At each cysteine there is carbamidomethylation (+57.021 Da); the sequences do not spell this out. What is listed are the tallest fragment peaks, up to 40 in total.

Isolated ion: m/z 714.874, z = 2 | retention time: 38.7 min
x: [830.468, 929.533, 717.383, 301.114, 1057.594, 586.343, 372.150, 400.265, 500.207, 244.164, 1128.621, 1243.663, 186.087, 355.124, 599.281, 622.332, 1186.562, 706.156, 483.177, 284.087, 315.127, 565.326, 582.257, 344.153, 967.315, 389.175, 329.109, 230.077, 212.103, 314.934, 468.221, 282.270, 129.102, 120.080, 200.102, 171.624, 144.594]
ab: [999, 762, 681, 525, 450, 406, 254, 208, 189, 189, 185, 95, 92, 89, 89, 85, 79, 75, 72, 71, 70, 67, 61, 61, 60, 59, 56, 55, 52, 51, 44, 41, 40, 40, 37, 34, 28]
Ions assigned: 830.468 y6; 929.533 y7; 717.383 y5; 301.114 b3; 1057.594 y8; 586.343 y4; 372.150 b4; 400.265 y3; 500.207 b5; 244.164 y2; 1128.621 y9; 1243.663 y10; 186.087 b2; 355.124 b4-NH3; 599.281 b6; 622.332 y10++; 483.177 b5-NH3; 284.087 b3-NH3; 315.127 int. DAQ; 344.153 a4; 230.077 int. ND; 129.102 y1-H2O; 200.102 int. AQ
Proposed peptide: ANDAQVLMWRPK
Reliability: 0.99
Mods: none
Calculated monoisotopic mass: 1427.7344 Da
Observed mass: 1427.733 Da
Residues whose order the peaks leave open: A1-N2, P11-K12

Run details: The sample comes from Homo sapiens. Fragmented using HCD.